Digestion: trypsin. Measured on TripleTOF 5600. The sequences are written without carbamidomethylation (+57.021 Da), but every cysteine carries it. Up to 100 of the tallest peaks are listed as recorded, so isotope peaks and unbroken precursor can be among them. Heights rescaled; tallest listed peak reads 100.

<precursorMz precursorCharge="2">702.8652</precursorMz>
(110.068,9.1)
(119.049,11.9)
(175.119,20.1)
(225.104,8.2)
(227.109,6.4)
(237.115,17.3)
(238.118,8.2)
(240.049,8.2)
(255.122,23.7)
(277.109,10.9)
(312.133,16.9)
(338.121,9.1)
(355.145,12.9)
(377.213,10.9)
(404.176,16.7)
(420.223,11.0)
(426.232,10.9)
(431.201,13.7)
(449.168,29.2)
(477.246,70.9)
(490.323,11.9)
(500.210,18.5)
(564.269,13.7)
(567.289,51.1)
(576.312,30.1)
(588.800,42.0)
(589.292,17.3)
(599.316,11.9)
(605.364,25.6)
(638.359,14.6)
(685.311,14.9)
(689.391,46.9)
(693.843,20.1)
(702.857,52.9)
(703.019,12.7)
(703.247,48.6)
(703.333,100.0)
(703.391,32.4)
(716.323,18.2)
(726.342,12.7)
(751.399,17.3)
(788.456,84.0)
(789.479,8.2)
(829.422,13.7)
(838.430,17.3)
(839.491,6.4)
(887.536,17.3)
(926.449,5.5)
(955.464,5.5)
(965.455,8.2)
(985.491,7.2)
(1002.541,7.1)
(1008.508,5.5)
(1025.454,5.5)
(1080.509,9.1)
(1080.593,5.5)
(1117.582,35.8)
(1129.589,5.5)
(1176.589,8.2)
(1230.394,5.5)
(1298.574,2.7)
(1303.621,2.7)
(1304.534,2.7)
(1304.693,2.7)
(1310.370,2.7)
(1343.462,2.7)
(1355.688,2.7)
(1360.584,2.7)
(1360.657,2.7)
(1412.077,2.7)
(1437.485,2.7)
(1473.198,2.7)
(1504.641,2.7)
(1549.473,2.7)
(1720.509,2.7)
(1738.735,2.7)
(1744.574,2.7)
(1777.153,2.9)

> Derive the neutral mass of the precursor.
By the relation M = (m/z − 1.00728) × 2, M is 1403.716 Da.

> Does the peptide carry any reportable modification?
The answer is no.

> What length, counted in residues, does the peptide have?
It has 14 residues.

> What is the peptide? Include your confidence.
#1 SSIDDVVLVGGSTR, probability 90%

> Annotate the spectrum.
y1 at 175.119; y4 at 420.223; y5 at 477.246; y6 at 576.312; y7 at 689.391; y8 at 788.456; y9 at 887.536; y10 at 1002.541; y11 at 1117.582; b8 at 829.422; b12 at 1129.589

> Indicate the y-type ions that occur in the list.
y1, y4, y5, y6, y7, y8, y9, y10 and y11.

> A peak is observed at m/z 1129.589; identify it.
m/z 1129.589, ion b12, the first 12 residues (SSIDDVVLVGGS), charge 1+.

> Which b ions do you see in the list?
b8 and b12.